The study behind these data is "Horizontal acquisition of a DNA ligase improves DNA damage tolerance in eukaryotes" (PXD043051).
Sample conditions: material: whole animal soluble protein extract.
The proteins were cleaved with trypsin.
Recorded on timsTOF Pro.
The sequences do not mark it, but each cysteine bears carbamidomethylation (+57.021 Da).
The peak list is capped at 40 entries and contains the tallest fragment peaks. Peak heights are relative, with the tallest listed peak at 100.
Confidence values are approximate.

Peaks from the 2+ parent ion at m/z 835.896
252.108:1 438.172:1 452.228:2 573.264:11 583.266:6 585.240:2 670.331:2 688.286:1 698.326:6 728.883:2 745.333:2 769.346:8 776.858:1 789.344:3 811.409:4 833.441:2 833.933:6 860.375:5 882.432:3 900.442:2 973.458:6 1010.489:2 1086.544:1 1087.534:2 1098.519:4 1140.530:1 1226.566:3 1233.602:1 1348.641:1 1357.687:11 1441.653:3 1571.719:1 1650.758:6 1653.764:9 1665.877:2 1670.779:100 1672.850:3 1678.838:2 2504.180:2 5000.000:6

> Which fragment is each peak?
y5	573.264
y6 +D	688.286
y7 +T	789.344
y8 +A	860.375
y9 +I	973.458
y10 +I	1086.544
y11 +F	1233.602
y12 +D	1348.641
b2 +HN	252.108
b4 +AD	438.172
b5 +F	585.240
b6 +I	698.326
b7 +I	811.409
b8 +A	882.432
b10 +TD	1098.519
a6	670.331
parent	1670.779

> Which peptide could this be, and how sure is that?
- HNADFIIATDPDADR	firm, 99%

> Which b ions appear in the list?
b2, b4, b5, b6, b7, b8 and b10.

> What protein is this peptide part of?
Phosphoglucomutase-2 (EDS130_LOCUS36944, A0A815LVW8, Adineta ricciae), residues 294 to 308 (shared; other genes: 1).